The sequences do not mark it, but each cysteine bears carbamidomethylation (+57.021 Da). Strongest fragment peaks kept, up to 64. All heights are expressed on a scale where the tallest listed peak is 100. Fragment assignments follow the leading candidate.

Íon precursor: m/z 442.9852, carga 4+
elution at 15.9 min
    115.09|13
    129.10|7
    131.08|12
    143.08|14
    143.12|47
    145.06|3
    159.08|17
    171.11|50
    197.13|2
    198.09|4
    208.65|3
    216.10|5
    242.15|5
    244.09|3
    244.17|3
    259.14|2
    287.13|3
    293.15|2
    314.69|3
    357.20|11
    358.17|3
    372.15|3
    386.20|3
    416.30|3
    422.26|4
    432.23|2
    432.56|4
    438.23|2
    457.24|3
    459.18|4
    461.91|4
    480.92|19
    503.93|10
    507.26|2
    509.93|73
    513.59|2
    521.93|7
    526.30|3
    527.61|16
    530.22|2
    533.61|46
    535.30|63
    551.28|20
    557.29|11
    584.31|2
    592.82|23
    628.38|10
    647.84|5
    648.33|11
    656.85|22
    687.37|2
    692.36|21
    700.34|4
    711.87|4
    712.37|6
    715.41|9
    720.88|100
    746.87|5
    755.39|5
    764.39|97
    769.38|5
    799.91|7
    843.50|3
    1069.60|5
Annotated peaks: 115.09 -> internal AA-CO | 129.10 -> y1-H2O | 131.08 -> internal AS-CO | 143.08 -> internal AA | 143.12 -> a2 | 145.06 -> internal SG | 159.08 -> internal AS | 171.11 -> b2 | 198.09 -> internal ASG-H2O | 208.65 -> y3++ | 216.10 -> internal ASG | 242.15 -> b3 | 244.09 -> internal QD | 287.13 -> internal AASG | 314.69 -> y5++ | 357.20 -> y9+++ | 372.15 -> internal GAQD | 386.20 -> b5 | 416.30 -> y3 | 422.26 -> y7++ | 438.23 -> y11+++ | 457.24 -> b6 | 461.91 -> y12+++ | 480.92 -> y13+++ | 509.93 -> y14+++ | 526.30 -> y9-H2O++ | 533.61 -> y15+++ | 535.30 -> y9++ | 557.29 -> y16+++ | 584.31 -> y10-NH3++ | 592.82 -> y10++ | 628.38 -> y5 | 647.84 -> y11-H2O++ | 648.33 -> y11-NH3++ | 656.85 -> y11++ | 692.36 -> y12++ | 711.87 -> y13-H2O++ | 712.37 -> y13-NH3++ | 715.41 -> y6 | 720.88 -> y13++ | 755.39 -> y14-H2O++ | 764.39 -> y14++ | 799.91 -> y15++ | 843.50 -> y7 | 1069.60 -> y9
Proposed peptides: {"VAASGAQDPEKSPDRLK": "near certain, 99%"}
Modifications: none
Elemental formula: C74H125N23O27
Calculated monoisotopic mass: 1767.9115 Da
Mass error: +0.1 ppm
Share of listed intensity explained: 89%
Bonds covered: 12 of 16
Residues whose order the peaks leave open: P9-E10, P13-D14, R15-K17

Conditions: The sample: run type: standard. Fragmented using HCD. These are synthetic peptides, not a digest.